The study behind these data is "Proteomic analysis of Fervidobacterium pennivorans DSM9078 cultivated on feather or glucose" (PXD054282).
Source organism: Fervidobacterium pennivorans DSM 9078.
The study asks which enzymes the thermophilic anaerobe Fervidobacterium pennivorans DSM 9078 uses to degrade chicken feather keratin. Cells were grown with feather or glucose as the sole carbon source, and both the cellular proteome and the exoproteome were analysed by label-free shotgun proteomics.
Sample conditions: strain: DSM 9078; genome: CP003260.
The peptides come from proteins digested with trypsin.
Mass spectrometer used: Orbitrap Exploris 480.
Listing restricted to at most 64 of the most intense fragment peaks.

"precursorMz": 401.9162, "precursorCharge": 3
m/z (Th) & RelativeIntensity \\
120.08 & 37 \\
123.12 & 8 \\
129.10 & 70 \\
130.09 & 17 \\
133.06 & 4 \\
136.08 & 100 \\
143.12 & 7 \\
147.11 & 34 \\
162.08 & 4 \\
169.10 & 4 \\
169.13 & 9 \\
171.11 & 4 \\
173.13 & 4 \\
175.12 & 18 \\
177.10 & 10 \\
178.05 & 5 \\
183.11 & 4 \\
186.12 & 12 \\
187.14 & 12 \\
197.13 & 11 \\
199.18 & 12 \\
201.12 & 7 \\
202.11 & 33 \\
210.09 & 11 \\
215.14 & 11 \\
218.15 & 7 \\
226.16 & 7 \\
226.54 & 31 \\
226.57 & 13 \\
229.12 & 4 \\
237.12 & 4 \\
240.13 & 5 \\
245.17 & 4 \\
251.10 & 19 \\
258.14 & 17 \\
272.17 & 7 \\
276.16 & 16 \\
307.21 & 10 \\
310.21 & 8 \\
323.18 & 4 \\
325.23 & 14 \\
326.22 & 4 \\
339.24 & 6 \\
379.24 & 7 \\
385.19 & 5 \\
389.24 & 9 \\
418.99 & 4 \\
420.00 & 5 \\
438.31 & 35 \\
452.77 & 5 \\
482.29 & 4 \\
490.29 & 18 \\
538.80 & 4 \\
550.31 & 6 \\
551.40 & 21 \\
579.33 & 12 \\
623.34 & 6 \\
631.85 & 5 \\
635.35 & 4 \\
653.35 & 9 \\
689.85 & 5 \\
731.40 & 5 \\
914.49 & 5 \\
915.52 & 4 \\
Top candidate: KPVILYTIEK, probability 99%
Modified residues: none
Bonds covered: 8 of 9
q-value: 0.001
Protein match: Glucose-1-phosphate thymidylylransferase, long form (Ferpe_1869, H9UEH5)
Precursor neutral mass: 1202.727 Da
Stretches of unproven order: K1-P2
Fragment ions: 129.10 (y_1-18), 130.09 (y_1-17), 136.08 (imm. Y), 147.11 (y_1), 226.16 (b_2), 258.14 (y_2-18), 276.16 (y_2), 307.21 (b_3-18), 310.21 (PVI internal), 325.23 (b_3), 389.24 (y_3), 438.31 (b_4), 490.29 (y_4), 551.40 (b_5), 635.35 (y_5-18), 653.35 (y_5)